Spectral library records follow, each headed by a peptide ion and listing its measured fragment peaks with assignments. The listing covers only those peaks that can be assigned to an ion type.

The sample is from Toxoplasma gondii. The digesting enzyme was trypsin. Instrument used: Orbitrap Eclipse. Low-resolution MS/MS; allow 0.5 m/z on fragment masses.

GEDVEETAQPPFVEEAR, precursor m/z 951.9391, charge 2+
159.11	11	a2
175.04	12	y1
187.06	9	b2
302.14	14	b3
504.30	7	y4
813.29	8	b8-H2O
831.41	14	b8
847.53	8	y7
944.61	100	y8
945.58	39	y8 isotope
1072.64	17	y9
1143.64	21	y10
1144.66	9	y10 isotope
1244.76	17	y11
Reliability: 0.99